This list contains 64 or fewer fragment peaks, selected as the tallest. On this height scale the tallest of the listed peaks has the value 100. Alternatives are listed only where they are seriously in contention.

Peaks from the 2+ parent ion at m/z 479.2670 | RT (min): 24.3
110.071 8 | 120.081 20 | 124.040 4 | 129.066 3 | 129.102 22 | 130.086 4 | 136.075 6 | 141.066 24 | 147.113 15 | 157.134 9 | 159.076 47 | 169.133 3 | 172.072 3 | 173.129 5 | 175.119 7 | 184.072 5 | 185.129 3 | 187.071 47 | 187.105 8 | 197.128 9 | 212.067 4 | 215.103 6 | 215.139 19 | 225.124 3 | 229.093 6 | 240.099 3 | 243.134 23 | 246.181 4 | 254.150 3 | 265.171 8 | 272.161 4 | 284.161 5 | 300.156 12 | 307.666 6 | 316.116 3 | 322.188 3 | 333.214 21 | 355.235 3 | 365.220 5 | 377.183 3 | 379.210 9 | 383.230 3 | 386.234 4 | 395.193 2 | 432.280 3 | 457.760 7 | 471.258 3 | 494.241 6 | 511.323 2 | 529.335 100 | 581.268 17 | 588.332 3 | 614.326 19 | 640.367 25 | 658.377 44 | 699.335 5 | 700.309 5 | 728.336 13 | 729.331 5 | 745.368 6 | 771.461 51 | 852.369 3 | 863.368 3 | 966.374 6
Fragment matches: 129.102 = y1-H2O, 130.086 = y1-NH3, 147.113 = y1, 159.076 = a2, 169.133 = internal PV-CO, 187.071 = b2, 197.128 = internal PV, 215.139 = internal EI-CO, 225.124 = internal EI-H2O, 243.134 = internal EI, 246.181 = y2, 265.171 = y5^2, 272.161 = a3, 284.161 = internal PVS, 300.156 = b3, 333.214 = y3, 383.230 = internal PVSV, 386.234 = y7^2, 432.280 = y4, 511.323 = y5-H2O, 529.335 = y5, 640.367 = y6-H2O, 658.377 = y6, 771.461 = y7
Putative peptide: GEIEPVSVK [0.99]
Modified residues: none
Elemental formula: C42H72N10O15
Precursor error: +1.7 ppm
Intensity explained: 65%

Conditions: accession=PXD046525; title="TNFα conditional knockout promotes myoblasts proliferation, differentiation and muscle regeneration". Species sampled: Mus musculus. Protein digestion was performed with trypsin. Run on Orbitrap Exploris 480, fragmented with HCD.